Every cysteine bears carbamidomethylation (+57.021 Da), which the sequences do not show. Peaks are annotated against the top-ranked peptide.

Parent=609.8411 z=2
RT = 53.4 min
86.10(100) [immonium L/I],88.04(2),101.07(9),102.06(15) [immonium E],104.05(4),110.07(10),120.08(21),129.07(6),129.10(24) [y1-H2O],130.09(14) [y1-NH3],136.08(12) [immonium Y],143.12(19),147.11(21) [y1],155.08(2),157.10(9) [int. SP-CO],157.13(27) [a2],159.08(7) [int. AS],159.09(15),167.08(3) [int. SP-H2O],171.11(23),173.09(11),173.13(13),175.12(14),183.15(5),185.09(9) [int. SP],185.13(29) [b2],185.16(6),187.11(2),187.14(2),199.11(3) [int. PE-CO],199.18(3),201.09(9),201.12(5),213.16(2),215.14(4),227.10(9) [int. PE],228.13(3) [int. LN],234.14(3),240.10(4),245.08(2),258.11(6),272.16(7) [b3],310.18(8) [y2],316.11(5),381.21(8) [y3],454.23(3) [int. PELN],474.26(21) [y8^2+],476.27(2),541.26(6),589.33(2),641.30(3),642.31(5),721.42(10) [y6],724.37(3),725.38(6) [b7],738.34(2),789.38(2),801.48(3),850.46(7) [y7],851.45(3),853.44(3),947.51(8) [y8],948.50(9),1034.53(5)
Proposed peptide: IASPELNIAYK
Assignment confidence: 0.99
Modifications: none
Calculated mass: 1217.6656 Da
Precursor error: +1.7 ppm
Explained intensity: 58%
Bond coverage: 8 of 10
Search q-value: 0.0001
Residues the ladder does not order: I1-A2, L6-N7

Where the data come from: Taxon: Phaeocystis antarctica. The digestion used trypsin. Instrument for these spectra: Q Exactive.